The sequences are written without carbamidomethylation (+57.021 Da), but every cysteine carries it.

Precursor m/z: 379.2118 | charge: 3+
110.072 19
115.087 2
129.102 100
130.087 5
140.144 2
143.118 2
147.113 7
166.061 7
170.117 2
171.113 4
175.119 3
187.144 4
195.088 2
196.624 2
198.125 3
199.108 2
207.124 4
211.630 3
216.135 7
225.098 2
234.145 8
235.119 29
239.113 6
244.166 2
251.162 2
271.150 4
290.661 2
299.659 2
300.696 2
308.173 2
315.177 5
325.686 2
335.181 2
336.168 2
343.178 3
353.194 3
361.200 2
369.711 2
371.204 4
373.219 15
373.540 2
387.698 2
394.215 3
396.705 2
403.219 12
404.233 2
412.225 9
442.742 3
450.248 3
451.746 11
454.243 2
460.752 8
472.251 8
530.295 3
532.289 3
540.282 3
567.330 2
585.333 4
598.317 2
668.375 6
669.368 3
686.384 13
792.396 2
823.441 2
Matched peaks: 147.113 is y1 +K, 234.145 is y2 +S, 371.204 is y3 +H, 472.251 is y4 +T, 585.333 is y5 +I, 686.384 is y6 +T, 823.441 is y7 +H, 412.225 is y7++, 460.752 is y8++ +P, 216.135 is b2 +SK, 450.248 is b4 +PH, 451.746 is b8++, 129.102 is y1-H2O, 130.087 is y1-NH3, 353.194 is y3-H2O, 454.243 is y4-H2O, 567.330 is y5-H2O, 668.375 is y6-H2O, 335.181 is y6-NH3++, 403.219 is y7-H2O++, 198.125 is b2-H2O, 199.108 is b2-NH3, 442.742 is b8-H2O++, 373.540 is parent-NH3+++, 336.168 is internal PHT, 110.072 is imm H
Sequence: SKPHTITHSK
Estimated probability: 99%
Formula: C49H82N16O15; Theoretical neutral mass: 1134.6146 Da; Error: -0.9 ppm; Termini: one end was not made by the enzyme; Residues the ladder does not order: S1-K2

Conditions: The protein sample was treated with trypsin for digestion. Instrument = Q Exactive; fragmentation = HCD.